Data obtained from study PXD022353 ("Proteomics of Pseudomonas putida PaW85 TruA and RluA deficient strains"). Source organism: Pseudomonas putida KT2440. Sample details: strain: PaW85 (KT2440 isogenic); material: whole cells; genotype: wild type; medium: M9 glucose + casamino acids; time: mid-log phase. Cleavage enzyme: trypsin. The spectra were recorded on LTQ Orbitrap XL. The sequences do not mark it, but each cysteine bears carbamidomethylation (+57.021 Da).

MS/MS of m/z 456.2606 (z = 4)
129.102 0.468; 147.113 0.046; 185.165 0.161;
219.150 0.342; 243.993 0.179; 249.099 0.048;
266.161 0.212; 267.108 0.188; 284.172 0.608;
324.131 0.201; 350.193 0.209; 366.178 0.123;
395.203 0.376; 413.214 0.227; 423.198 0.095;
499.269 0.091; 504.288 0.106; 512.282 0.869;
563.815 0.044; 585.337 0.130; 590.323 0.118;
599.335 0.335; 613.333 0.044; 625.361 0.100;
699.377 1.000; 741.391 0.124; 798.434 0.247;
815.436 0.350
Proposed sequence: IVRDEQGKVTAIVEHK
Certainty: 0.99
Modified residues: none | Theoretical neutral mass: 1821.0108 Da | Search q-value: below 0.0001 | Observed mass: 1821.013 Da | Order not shown by the fragments: I1-E5, G7-T10
Interpreted peaks: y1-H2O (129.102), y1 (147.113), a2 (185.165), int(EH-H2O) (249.099), y2-H2O (266.161), int(EH) (267.108), y2 (284.172), int(VEH) (366.178), y3-H2O (395.203), y3 (413.214), b9-H2O++ (504.288), y4 (512.282), b10++ (563.815), a5 (585.337), b11-H2O++ (590.323), b11++ (599.335), b5 (613.333), y5 (625.361), b6 (741.391)